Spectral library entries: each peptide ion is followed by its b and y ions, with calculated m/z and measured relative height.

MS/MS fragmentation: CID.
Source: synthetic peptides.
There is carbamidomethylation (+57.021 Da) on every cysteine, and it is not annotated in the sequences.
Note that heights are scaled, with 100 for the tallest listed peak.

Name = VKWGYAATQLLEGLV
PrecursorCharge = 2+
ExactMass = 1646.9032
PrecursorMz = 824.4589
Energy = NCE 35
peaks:
'288.192','2' (y3);
'414.250','5' (b3);
'417.234','9' (y4);
'471.271','3' (b4);
'530.318','7' (y5);
'616.345','2' (b11²⁺);
'634.335','16' (b5);
'643.403','12' (y6);
'680.867','9' (b12²⁺);
'705.372','20' (b6);
'709.377','34' (b13²⁺);
'765.919','100' (b14²⁺);
'771.461','9' (y7);
'774.925','6' (y14²⁺);
'776.409','30' (b7);
'872.509','10' (y8);
'877.457','14' (b8);
'943.546','5' (y9);
'1005.515','18' (b9);
'1014.583','7' (y10);
'1118.599','25' (b10);
'1177.646','5' (y11);
'1231.683','34' (b11);
'1234.668','2' (y12);
'1360.726','22' (b12);
'1417.747','10' (b13);
'1420.747','20' (y13)

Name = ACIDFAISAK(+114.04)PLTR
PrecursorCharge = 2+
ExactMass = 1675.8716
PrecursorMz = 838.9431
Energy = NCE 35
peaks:
'276.167','2' (y2);
'345.159','3' (b3);
'389.251','4' (y3);
'443.759','3' (y7²⁺);
'460.186','8' (b4);
'486.303','86' (y4);
'535.819','2' (y9²⁺);
'596.295','1' (b10²⁺);
'607.254','6' (b5);
'609.354','13' (y10²⁺);
'644.821','1' (b11²⁺);
'666.867','4' (y11²⁺);
'678.292','21' (b6);
'701.363','4' (b12²⁺);
'723.409','9' (y12²⁺);
'728.441','42' (y5);
'791.376','32' (b7);
'799.478','32' (y6);
'803.424','5' (y13²⁺);
'878.408','7' (b8);
'886.510','100' (y7);
'949.445','8' (b9);
'999.595','36' (y8);
'1070.632','25' (y9);
'1191.583','38' (b10);
'1217.700','13' (y10);
'1332.727','10' (y11);
'1401.719','2' (b12);
'1445.811','2' (y12);
'1502.767','3' (b13)

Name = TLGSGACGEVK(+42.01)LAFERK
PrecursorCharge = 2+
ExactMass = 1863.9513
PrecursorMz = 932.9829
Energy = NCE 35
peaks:
'303.214','7' (y2);
'359.193','2' (b4);
'416.214','1' (b5);
'432.257','7' (y3);
'487.251','1' (b6);
'579.325','27' (y4);
'581.335','1' (y9²⁺);
'609.846','2' (y10²⁺);
'643.824','1' (b13²⁺);
'647.282','1' (b7);
'650.362','37' (y5);
'689.861','8' (y11²⁺);
'704.303','2' (b8);
'717.358','1' (b14²⁺);
'725.380','5' (y12²⁺);
'753.890','19' (y13²⁺);
'763.446','35' (y6);
'797.406','19' (y14²⁺);
'825.917','100' (y15²⁺);
'833.346','10' (b9);
'859.930','5' (b16²⁺);
'882.459','12' (y16²⁺);
'1032.620','28' (y8);
'1102.520','6' (b11);
'1161.663','8' (y9);
'1215.604','6' (b12);
'1218.684','36' (y10);
'1286.641','6' (b13);
'1378.715','29' (y11);
'1433.709','2' (b14);
'1449.752','5' (y12);
'1506.773','9' (y13);
'1562.752','3' (b15);
'1593.805','2' (y14);
'1650.827','6' (y15);
'1718.853','2' (b16)

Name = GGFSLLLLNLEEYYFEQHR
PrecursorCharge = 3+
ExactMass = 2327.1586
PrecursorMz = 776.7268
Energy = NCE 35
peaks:
'349.151','2' (b4);
'462.235','6' (b5);
'575.319','8' (b6);
'650.783','4' (y9²⁺);
'688.403','13' (b7);
'707.325','4' (y10²⁺);
'764.347','47' (y11²⁺);
'801.487','10' (b8);
'820.889','71' (y12²⁺);
'877.431','75' (y13²⁺);
'879.411','8' (y6);
'933.973','100' (y14²⁺);
'990.515','20' (y15²⁺);
'1028.614','1' (b10);
'1034.031','20' (y16²⁺)